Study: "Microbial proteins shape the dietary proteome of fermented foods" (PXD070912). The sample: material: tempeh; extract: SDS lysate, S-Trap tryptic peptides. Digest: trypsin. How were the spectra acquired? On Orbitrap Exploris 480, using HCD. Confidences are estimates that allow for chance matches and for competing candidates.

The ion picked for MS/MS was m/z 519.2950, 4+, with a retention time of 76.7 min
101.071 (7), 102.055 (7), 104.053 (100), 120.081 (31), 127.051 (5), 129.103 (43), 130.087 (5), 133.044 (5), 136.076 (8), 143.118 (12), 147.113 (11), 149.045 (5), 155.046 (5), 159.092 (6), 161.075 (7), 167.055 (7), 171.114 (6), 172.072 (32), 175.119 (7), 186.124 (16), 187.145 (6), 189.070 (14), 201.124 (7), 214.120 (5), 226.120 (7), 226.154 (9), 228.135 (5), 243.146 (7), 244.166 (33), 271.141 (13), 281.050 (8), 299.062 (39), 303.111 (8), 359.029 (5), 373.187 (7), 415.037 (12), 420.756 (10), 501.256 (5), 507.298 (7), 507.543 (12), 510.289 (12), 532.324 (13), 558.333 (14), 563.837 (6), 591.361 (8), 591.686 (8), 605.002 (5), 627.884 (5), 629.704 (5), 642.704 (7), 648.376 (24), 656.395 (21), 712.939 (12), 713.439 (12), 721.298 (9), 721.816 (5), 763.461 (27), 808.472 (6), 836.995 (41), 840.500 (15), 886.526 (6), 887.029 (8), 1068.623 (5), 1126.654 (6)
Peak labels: 147.113: y(1), 244.166: y(2), 840.500: y(7), 420.756: y(7)^2+, 563.837: y(10)^2+, 627.884: y(11)^2+, 656.395: y(12)^2+, 712.939: y(13)^2+, 763.461: y(14)^2+, 836.995: y(15)^2+, 558.333: y(15)^3+, 886.526: y(16)^2+, 591.361: y(16)^3+, 648.376: y(18)^3+, 189.070: b(2), 303.111: b(3), 129.103: y(1)-H2O, 130.087: y(1)-NH3, 226.154: y(2)-H2O, 161.075: a(2), 143.118: internal IG-CO, 171.114: internal IG, 172.072: internal GN, 186.124: internal GK, 201.124: internal IS, 214.120: internal NV, 243.146: internal GKG, 271.141: internal GNV, 104.053: imm(M), 120.081: imm(F), 159.092: imm(W), 713.439: y(13)^2+ isotope, 887.029: y(16)^2+ isotope
Best candidate: MGNVFTIGKGTKPWISLPK (prob. 0.99)
Calculated monoisotopic mass: 2073.1445 Da
Precursor mass error: +3.1 ppm
Explained intensity: 70%
Precursor neutral mass: 2073.151 Da